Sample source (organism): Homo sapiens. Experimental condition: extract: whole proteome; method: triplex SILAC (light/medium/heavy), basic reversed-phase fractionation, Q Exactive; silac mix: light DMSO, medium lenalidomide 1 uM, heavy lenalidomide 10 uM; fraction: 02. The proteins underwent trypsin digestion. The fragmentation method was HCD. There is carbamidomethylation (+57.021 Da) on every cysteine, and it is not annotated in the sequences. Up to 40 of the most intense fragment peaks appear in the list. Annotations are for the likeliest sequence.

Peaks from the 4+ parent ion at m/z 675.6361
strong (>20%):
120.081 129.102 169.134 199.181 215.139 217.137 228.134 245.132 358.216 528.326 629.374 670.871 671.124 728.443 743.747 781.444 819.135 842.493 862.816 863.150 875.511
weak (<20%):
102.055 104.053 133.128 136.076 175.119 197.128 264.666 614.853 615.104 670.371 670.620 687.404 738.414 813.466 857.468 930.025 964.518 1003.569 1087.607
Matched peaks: 175.12 (y1) | 528.33 (y4) | 264.67 (y4²⁺) | 629.37 (y5) | 728.44 (y6) | 875.51 (y7) | 1003.57 (y8) | 687.40 (y11²⁺) | 743.75 (y18³⁺) | 781.44 (y19³⁺) | 819.14 (y20³⁺) | 862.82 (y21³⁺) | 245.13 (b2) | 358.22 (b3) | 217.14 (a2) | 228.13 (int(IN)) | 102.06 (immonium E) | 104.05 (immonium M) | 120.08 (immonium F) | 863.15 (y21³⁺ iso1)
First choice: LMLINEKEELLKELQFVTPQKR
How sure: 99%
Modifications: none | Elemental formula: C122H207N31O35S | Measured neutral mass: 2698.515 Da | Order not shown by the fragments: N5-L11, K12-L14, P19-K21